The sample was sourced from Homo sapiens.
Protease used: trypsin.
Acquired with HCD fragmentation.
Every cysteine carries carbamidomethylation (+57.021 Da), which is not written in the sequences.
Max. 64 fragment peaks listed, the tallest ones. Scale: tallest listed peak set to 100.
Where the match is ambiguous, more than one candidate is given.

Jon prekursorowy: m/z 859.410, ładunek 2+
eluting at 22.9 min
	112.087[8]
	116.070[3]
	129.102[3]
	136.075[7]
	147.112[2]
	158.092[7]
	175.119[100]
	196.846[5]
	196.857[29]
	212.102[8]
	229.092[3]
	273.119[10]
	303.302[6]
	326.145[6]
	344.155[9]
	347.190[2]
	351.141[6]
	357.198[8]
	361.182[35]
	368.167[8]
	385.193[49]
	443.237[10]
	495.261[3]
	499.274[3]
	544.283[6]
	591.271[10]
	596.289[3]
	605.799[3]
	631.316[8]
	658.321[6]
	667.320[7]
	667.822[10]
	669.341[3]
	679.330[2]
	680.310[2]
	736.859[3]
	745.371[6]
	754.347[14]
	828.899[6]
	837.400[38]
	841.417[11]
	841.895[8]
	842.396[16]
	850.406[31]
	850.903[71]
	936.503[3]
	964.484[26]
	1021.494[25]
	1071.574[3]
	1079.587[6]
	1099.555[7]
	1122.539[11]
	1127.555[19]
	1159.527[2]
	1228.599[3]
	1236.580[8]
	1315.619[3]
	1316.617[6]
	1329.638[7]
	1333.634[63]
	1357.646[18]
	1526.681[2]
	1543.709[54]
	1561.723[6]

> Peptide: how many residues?
16 residues in total.

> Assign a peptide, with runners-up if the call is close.
GGNRPNTGPLYTEADR 90%

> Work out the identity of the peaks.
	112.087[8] [Imm-R-17]
	116.070[3] [unassigned]
	129.102[3] [unassigned]
	136.075[7] [Imm-Y]
	147.112[2] [unassigned]
	158.092[7] [y1-17]
	175.119[100] [y1]
	196.846[5] [unassigned]
	196.857[29] [unassigned]
	212.102[8] [PN internal]
	229.092[3] [b3]
	273.119[10] [y2-17]
	303.302[6] [unassigned]
	326.145[6] [unassigned]
	344.155[9] [y3-17]
	347.190[2] [unassigned]
	351.141[6] [unassigned]
	357.198[8] [a4]
	361.182[35] [y3]
	368.167[8] [b4-17]
	385.193[49] [b4]
	443.237[10] [unassigned]
	495.261[3] [unassigned]
	499.274[3] [unassigned]
	544.283[6] [unassigned]
	591.271[10] [y5]
	596.289[3] [b6]
	605.799[3] [b12-18(2+)]
	631.316[8] [unassigned]
	658.321[6] [y12-18(2+)]
	667.320[7] [y12(2+)]
	667.822[10] [y12(2+) iso1]
	669.341[3] [unassigned]
	679.330[2] [b13(2+)]
	680.310[2] [b7-17]
	736.859[3] [y13-17(2+)]
	745.371[6] [y13(2+)]
	754.347[14] [unassigned]
	828.899[6] [unassigned]
	837.400[38] [unassigned]
	841.417[11] [unassigned]
	841.895[8] [unassigned]
	842.396[16] [unassigned]
	850.406[31] [p-18(2+)]
	850.903[71] [p-17(2+)]
	936.503[3] [a10]
	964.484[26] [b10]
	1021.494[25] [y9]
	1071.574[3] [unassigned]
	1079.587[6] [unassigned]
	1099.555[7] [a11]
	1122.539[11] [y10]
	1127.555[19] [b11]
	1159.527[2] [unassigned]
	1228.599[3] [b12]
	1236.580[8] [y11]
	1315.619[3] [y12-18]
	1316.617[6] [y12-17]
	1329.638[7] [unassigned]
	1333.634[63] [y12]
	1357.646[18] [b13]
	1526.681[2] [b15-17]
	1543.709[54] [b15]
	1561.723[6] [unassigned]

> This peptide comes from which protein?
Pleckstrin homology domain-containing family A member 5 (PLEKHA5, Q9HAU0), residues 388 to 403.